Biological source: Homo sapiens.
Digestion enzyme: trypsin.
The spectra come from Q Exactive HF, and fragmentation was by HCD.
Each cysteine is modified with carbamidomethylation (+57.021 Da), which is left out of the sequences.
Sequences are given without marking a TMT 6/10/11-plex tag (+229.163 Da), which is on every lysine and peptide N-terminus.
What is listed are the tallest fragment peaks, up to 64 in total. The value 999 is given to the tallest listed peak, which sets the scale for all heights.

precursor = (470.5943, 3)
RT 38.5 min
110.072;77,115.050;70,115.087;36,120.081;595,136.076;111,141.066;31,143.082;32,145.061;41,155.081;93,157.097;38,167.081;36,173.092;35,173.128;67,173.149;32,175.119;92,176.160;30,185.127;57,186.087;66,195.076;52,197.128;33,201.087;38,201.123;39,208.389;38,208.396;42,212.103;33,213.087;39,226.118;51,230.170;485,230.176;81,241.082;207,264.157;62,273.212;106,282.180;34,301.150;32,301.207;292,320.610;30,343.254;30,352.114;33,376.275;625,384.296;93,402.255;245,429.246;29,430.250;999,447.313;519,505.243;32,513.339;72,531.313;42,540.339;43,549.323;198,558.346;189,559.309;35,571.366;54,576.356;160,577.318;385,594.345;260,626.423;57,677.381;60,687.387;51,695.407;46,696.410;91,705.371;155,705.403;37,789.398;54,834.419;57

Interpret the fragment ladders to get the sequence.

For the precursor at m/z 470.5943 in charge state 3+, the neutral mass is 1408.761 Da.

Beginning at water plus a proton (19.018), read the y ions from the C-terminus:
y1 376.275: +357.257 = K(+229.16)
y2 447.313: +71.038 = A
y3 576.356: +129.043 = E
y4 705.403: +129.047 = E
From: last y ion; to: whole peptide (MH+); difference: 704.37 = unidentified residues

b series, read from the N-terminus, beginning at a proton (1.007):
b1 301.207: +300.200 = A with the terminal +229.16
b2 430.250: +129.043 = E
b3 577.318: +147.068 = F
b4 705.371: +128.053 = Q
b5 834.419: +129.048 = E
(MH+ - H2O) less the final b ion: 557.34 = unidentified residues

Assigned peptide AEFQEEAK, theoretical mass 1408.760 Da.

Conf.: confident
Identified fragments:
  120.081 imm(F)
  173.092 int. EA-CO
  201.087 int. EA
  230.170 whole tag
  273.212 a1
  301.207 b1
  376.275 y1
  402.255 a2
  430.250 b2
  447.313 y2
  549.323 a3
  558.346 y3-H2O
  559.309 b3-H2O
  576.356 y3
  577.318 b3
  677.381 a4
  687.387 y4-H2O
  705.371 b4
  705.403 y4
  834.419 b5